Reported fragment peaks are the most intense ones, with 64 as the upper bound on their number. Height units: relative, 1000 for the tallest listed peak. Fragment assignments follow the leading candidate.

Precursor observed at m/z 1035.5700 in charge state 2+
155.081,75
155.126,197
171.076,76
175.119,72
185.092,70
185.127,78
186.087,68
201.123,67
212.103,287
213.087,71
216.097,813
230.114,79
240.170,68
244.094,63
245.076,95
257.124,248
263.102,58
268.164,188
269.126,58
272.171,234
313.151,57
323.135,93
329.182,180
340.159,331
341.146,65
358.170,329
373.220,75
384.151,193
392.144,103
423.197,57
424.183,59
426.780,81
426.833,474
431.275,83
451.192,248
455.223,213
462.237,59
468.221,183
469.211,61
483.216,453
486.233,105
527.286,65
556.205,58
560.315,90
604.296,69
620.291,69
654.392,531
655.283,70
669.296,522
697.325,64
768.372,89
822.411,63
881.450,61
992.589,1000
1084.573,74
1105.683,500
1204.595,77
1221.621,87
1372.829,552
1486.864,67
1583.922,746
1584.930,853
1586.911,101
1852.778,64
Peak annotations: {"y1": 175.119, "y2": 272.171, "y3": 373.220, "y6": 654.392, "y9": 992.589, "y13": 1372.829, "y14": 1486.864, "y15": 1583.922, "b3": 257.124, "b4": 358.170, "b5": 486.233, "b7": 697.325, "b4-H2O": 340.159, "b4-NH3": 341.146, "b5-H2O": 468.221, "internal PG": 155.081, "internal AL": 185.127, "internal GQ": 186.087, "internal PN": 212.103, "internal QT": 230.114, "internal PGI": 268.164, "internal NPG": 269.126, "internal QTQP": 455.223, "y15 isotope": 1584.930}
Suggested sequence: AGQTQPNPGILPIQPALTPR isolated at M+1
Est. probability: 90%
Mods: none | Chemical formula: C92H153N27O27 | Source protein: AP2-associated protein kinase 1 (AAK1, Q2M2I8) | Position in protein: 372-391 | Species: Homo sapiens

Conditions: This sample is of Homo sapiens origin. Experimental condition: material: eutopic endometrial stromal cells; method: SILAC spike-in standard, Q Exactive LC-MS/MS. enzyme=trypsin. Fragmentation = HCD.